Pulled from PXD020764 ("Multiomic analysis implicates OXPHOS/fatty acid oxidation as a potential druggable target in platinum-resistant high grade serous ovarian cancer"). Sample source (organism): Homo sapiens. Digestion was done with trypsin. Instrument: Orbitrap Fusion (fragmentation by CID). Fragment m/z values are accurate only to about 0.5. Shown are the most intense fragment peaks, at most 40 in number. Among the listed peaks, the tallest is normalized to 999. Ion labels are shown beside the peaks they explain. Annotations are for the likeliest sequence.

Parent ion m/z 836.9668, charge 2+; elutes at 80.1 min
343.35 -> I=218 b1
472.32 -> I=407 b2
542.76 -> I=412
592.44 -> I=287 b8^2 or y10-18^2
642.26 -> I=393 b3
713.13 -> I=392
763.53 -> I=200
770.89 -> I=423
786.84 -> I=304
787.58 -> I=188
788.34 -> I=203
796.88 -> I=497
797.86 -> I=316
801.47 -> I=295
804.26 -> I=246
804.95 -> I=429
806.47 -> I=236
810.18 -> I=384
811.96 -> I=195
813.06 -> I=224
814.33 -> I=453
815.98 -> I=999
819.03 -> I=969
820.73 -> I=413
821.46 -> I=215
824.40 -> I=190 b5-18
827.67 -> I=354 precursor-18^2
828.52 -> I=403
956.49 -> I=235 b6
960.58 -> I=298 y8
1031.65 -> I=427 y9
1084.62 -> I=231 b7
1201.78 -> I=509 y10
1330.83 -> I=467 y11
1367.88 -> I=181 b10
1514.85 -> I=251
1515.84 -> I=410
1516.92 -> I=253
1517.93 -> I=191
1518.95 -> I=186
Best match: (tmt)-LEK(ac)AENQVLAMR
Posterior probability: 0.99
Modified residues: a TMT 6/10/11-plex tag on the N-terminus and acetylation on K3
Chemical formula: C69[13C]4H126N19[15N]O22S
Share of listed intensity explained: 30%
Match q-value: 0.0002
Source protein: B-cell receptor-associated protein 31 (BCAP31, P51572)
Taxon: Homo sapiens
Measured neutral mass: 1671.919 Da
Order not shown by the fragments: E5-N6, V8-A10, M11-R12